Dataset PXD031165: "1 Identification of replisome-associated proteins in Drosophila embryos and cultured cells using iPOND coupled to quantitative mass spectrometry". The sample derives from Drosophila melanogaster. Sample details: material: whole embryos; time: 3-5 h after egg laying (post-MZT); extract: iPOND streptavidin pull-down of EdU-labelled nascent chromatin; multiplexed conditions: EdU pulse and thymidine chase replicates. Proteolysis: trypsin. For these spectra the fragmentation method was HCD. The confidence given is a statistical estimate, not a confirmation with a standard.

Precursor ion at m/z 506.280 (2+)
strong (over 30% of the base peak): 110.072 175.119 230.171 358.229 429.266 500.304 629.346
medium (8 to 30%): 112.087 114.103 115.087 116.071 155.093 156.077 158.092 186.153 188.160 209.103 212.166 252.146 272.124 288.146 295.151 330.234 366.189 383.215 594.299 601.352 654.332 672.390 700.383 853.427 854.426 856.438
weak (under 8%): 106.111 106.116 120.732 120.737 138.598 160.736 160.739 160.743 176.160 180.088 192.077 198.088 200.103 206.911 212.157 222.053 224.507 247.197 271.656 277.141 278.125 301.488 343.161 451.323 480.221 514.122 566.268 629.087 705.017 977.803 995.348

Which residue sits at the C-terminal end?
R, that is, arginine.

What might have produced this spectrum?
1. [+229.1629]-QAAEAHR, probability 0.99

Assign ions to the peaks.
H immonium (110.072); R-17 immonium (112.087); y1-17 (158.092); y1 (175.119); internal AH (209.103); intact tag (230.171); internal AAE (272.124); y2-17 (295.151); a1 (330.234); internal AAEA (343.161); b1 (358.229); y3-17 (366.189); y3 (383.215); b2 (429.266); b3 (500.304); y5-17 (566.268); a4 (601.352); b4 (629.346); y6 (654.332); a5 (672.390); b5 (700.383)

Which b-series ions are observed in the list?
b1, b2, b3, b4 and b5.